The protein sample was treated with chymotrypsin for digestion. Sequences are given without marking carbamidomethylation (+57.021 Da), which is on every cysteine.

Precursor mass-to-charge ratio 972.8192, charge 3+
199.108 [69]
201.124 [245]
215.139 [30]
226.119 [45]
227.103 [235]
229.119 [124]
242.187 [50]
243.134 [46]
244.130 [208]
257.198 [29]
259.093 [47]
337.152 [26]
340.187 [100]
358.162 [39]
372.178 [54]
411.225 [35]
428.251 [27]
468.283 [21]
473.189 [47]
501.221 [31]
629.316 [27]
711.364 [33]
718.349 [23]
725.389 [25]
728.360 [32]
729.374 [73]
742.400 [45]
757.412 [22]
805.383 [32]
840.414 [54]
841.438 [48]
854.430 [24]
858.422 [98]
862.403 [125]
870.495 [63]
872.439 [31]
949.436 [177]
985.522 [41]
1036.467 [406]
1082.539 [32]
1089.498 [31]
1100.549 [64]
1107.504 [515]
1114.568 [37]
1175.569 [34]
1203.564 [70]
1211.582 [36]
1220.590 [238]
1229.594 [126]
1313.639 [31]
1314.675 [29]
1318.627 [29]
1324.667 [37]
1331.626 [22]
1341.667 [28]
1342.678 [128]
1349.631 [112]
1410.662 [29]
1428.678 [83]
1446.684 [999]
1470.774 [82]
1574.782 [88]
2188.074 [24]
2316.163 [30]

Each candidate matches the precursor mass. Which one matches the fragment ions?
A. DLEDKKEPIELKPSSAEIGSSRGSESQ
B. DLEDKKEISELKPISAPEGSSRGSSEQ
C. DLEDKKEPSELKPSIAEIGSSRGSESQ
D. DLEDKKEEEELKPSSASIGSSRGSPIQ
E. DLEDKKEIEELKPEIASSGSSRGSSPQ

E. Matching b and y ions: 7 for A, 7 for B, 7 for C, 7 for D and 22 for E.

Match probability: 99%
Fragment matches:
244.13 y2
718.35 y7
805.38 y8
862.40 y9
949.44 y10
1036.47 y11
1107.50 y12
1220.59 y13
1349.63 y14
1446.68 y15
1574.78 y16
2188.07 y21
2316.16 y22
229.12 b2
358.16 b3
473.19 b4
729.37 b6
858.42 b7
1100.55 b9
1229.59 b10
1342.68 b11
1470.77 b12
226.12 y2-H2O
227.10 y2-NH3
1089.50 y12-H2O
1203.56 y13-NH3
1331.63 y14-H2O
1428.68 y15-H2O
711.36 b6-H2O
840.41 b7-H2O
1082.54 b9-H2O
1211.58 b10-H2O
1324.67 b11-H2O
201.12 a2
1314.68 a11
215.14 internal LE-CO
242.19 internal LK
243.13 internal LE
257.20 internal KK
259.09 internal EE
340.19 internal PEI
372.18 internal EIE
411.23 internal PEIA
468.28 internal ELKP
501.22 internal EIEE